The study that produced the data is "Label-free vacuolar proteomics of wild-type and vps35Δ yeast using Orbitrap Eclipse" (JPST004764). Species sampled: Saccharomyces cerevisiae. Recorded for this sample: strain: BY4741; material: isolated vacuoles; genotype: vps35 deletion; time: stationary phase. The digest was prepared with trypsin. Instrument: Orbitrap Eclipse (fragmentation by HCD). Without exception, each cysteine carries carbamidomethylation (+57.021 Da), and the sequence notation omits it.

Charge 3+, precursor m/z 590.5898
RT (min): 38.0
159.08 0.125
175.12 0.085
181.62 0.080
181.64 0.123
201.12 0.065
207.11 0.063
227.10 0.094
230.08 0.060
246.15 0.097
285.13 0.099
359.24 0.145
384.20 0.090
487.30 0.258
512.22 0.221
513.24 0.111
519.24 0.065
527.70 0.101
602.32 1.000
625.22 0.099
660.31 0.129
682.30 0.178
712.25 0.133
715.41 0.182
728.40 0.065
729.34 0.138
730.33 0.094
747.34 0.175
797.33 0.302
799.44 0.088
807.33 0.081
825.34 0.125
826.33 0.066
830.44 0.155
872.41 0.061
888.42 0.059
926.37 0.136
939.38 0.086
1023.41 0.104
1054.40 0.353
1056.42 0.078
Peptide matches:
1. FHVEFSPEDYENEK: very strong, 99%
Elemental formula: C80H108N18O28; Monoisotopic mass: 1768.7580 Da; Precursor mass error: -5.9 ppm; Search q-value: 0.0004; From protein: Ergosterol biosynthesis protein 29 (ERG29, P40207); Protein positions: 142-155; Taxon: Saccharomyces cerevisiae; Neutral mass: 1768.748 Da; Order not fixed by the main ion series: F1-H2, E11-K14
Identified fragments: 285.13: b(2) | 384.20: b(3) | 512.22: y(8)(2+) | 513.24: b(4) | 519.24: y(4) | 660.31: b(5) | 682.30: y(5) | 729.34: b(6)-H2O | 747.34: b(6) | 797.33: y(6) | 926.37: y(7) | 1023.41: y(8)